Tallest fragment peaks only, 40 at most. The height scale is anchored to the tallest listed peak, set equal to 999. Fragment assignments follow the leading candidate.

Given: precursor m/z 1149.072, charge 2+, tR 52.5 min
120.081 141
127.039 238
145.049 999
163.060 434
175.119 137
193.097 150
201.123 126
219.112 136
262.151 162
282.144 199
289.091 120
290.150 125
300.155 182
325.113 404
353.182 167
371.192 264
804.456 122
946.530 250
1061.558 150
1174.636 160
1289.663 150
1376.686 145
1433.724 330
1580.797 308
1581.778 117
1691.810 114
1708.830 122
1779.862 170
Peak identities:
175.119,y1+
262.151,y2+
804.456,y7+
946.530,y9+
1061.558,y10+
1174.636,y11+
1289.663,y12+
1376.686,y13+
1433.724,y14+
1580.797,y15+
1708.830,y16+
1779.862,y17+
300.155,b3+
371.192,b4+
1691.810,y16-NH3+
282.144,b3-H2O+
353.182,b4-H2O+
201.123,a2+
219.112,int. AF
290.150,int. AAF
120.081,F immonium
Rank 1: EVAAFAQFGSDLDAATQSLLSR
ID confidence: almost certain, 99%
Alternatives: -
Calculated mass: 2296.1335 Da
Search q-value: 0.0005
Measured neutral mass: 2296.129 Da

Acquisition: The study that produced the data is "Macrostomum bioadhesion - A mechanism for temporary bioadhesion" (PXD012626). This one is from Macrostomum lignano. Recorded for this sample: strain: DV1; material: adhesive footprints. Proteolysis was carried out with trypsin. Acquired on Q Exactive with HCD.